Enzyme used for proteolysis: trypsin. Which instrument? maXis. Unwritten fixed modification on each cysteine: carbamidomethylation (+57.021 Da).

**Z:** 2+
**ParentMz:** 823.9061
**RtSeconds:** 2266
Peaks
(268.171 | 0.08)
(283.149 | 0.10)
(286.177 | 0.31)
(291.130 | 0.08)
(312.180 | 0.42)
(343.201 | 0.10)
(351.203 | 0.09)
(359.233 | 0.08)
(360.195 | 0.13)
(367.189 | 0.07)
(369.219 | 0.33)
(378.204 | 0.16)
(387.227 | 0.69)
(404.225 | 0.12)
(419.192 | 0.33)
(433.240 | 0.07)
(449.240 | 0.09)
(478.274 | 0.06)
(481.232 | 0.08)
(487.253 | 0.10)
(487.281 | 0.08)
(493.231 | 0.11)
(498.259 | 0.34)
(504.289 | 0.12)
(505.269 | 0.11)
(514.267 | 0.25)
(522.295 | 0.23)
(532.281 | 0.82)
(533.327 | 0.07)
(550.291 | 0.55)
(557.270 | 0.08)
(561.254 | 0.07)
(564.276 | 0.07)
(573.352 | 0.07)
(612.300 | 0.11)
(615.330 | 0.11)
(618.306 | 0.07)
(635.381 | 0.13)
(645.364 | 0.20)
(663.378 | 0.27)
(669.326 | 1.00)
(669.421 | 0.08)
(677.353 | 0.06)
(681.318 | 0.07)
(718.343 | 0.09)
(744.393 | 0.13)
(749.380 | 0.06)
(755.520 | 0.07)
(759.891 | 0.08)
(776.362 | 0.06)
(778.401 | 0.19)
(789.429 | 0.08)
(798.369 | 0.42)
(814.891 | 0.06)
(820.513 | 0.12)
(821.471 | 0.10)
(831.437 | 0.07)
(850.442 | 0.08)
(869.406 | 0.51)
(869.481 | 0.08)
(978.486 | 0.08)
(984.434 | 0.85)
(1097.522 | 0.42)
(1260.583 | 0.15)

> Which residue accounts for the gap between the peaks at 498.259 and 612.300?
The difference is 114.041, which corresponds to asparagine (N), residue mass 114.043.

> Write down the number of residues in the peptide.
14 amino acid residues.

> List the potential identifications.
1) TALTYIDAEGNWHR | very strong, 99%

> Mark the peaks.
268.17: b3-H2O
286.18: b3
312.18: y2
359.23: a4
360.20: LTY-H2O internal
369.22: b4-H2O
378.20: LTY internal
387.23: b4
449.24: ALTY internal
481.23: y3-NH3
493.23: TYID internal
498.26: y3
522.30: a5
532.28: b5-H2O
550.29: b5
612.30: y4
635.38: a6
645.36: b6-H2O
663.38: b6
669.33: y5
681.32: y11^2
778.40: b7
798.37: y6
814.89: prec-H2O^2
831.44: b8-H2O
869.41: y7
978.49: b9
984.43: y8
1097.52: y9
1260.58: y10

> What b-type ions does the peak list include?
b3, b4, b5, b6, b7 and b9.

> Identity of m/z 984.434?
The ion observed at m/z 984.434 is y8. It represents the last 8 residues (DAEGNWHR), charge 1+.

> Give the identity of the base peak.
You are looking at y5 at m/z 669.326, which corresponds to the last 5 residues (GNWHR), charge 1+.